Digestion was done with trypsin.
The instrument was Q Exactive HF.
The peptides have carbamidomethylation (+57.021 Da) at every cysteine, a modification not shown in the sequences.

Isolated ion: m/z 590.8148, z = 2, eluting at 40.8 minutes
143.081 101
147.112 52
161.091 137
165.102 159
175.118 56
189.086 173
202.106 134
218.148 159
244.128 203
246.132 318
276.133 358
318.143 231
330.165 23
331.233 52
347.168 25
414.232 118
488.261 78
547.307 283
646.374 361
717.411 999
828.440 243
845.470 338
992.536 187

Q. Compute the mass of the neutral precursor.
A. Evaluating 2 × (m/z − 1.00728) gives 1179.615 Da.

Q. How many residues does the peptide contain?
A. The peptide has 11 residues.

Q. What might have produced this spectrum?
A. STFQAVSQ(deam)IAK, probability 0.95

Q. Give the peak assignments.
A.
717.41: y_7
646.37: y_6
276.13: int(FQ)
845.47: y_8
547.31: y_5
828.44: y_8-NH3
318.14: b_3-H2O
992.54: y_9
189.09: b_2
218.15: y_2
161.09: a_2
414.23: y_8-H2O²⁺
488.26: y_9-NH3²⁺
147.11: y_1
331.23: y_3
347.17: int(FQA)
330.17: int(SQ(deam)I)

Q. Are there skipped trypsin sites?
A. None were missed.

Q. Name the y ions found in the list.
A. y1, y2, y3, y5, y6, y7, y8 and y9.

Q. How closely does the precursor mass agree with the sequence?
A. The theoretical value, m/z 590.8141, yields a relative error of +1.3 ppm.

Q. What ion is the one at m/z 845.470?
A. Assignment for m/z 845.470: y_8, i.e. the last 8 residues (QAVSQIAK), charge 1+.